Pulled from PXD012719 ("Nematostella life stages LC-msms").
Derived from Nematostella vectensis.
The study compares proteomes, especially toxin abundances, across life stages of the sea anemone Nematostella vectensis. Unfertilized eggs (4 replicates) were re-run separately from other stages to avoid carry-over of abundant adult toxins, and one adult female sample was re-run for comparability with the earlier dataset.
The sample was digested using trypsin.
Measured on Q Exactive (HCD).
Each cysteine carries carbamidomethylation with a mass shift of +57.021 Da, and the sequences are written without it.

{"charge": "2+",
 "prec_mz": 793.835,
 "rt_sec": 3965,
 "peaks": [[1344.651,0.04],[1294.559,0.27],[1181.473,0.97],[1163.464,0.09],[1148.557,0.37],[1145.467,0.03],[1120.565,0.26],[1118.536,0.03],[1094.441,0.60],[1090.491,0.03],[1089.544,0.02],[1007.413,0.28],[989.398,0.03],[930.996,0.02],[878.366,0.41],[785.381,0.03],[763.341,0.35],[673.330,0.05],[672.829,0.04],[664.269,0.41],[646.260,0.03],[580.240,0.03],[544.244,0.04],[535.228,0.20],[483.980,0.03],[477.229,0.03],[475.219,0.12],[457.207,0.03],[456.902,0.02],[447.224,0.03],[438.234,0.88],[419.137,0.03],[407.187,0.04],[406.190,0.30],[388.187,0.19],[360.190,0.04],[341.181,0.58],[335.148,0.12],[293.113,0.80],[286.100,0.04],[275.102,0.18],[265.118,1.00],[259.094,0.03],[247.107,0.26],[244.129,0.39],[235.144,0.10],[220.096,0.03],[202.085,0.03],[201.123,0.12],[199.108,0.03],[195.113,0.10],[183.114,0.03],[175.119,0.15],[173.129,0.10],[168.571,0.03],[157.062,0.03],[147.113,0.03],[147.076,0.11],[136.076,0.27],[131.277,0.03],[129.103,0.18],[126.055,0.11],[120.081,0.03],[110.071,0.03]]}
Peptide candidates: {"EYLSSEDVEEACR": 0.99}
Molecular formula: C64H99N17O28S; Calculated monoisotopic mass: 1585.6566 Da; Share of listed intensity explained: 63%; Bonds covered: 11 of 12; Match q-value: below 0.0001; Source protein: Programmed cell death protein 4 (NEMVEDRAFT_v1g233387, A7SMV1); Residues: 314-326
Labelled peaks:
imm Y: 136.076
int. LS-CO: 173.129
y1: 175.119
int. LS-H2O: 183.114
int. LS: 201.123
int. EE: 259.094
a2: 265.118
b2-H2O: 275.102
b2: 293.113
y2: 335.148
b3-H2O: 388.187
b3: 406.190
int. SSED: 419.137
b4-H2O: 475.219
y4: 535.228
y5-H2O: 646.260
y5: 664.269
y6: 763.341
y7: 878.366
y8-H2O: 989.398
y8: 1007.413
y9: 1094.441
b10-H2O: 1163.464
b10: 1181.473
y11: 1294.559